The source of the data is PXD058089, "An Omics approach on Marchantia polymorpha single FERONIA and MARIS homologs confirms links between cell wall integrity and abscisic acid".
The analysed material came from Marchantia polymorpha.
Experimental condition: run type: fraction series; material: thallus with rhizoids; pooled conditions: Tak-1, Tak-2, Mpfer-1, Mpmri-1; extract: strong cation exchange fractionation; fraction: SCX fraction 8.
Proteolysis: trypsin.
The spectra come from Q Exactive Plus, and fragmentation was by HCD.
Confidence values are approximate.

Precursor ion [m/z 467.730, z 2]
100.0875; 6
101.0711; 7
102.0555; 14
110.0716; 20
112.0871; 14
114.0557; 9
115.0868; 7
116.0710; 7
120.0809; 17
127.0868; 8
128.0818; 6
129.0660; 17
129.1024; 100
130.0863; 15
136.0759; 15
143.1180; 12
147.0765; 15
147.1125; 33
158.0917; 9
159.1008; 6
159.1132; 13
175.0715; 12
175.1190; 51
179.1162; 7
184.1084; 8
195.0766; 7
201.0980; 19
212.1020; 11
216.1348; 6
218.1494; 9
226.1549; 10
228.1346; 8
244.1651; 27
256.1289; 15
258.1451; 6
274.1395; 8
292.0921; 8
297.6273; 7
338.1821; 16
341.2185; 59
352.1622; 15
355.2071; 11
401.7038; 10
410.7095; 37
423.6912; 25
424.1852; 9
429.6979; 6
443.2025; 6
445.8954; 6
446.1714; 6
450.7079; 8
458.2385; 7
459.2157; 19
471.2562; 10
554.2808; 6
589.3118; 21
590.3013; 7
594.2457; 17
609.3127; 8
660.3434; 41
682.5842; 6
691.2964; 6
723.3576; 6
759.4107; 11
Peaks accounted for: y1 +K at 147.1125, y2 +P at 244.1651, y3 +P at 341.2185, y5 +HM at 609.3127, y6 +N at 723.3576, y7^2+ +P at 410.7095, b2 +NP at 212.1020, b5 +NHM at 594.2457, b5^2+ at 297.6273, b6 +P at 691.2964, y1-18 at 129.1024, y1-17 at 130.0863, y2-18 at 226.1549, b2-17 at 195.0766, b4-17 at 446.1714, a2 at 184.1084, precursor-17^2+ at 459.2157, immonium H at 110.0716
Peptide call: NPNHMPPK [firm, 99%]
Modifications: none
Calculated mass: 933.4491 Da
Explained intensity: 42%
Bond coverage: 6 of 7
Precursor neutral mass: 933.445 Da
Stretches of unproven order: H4-M5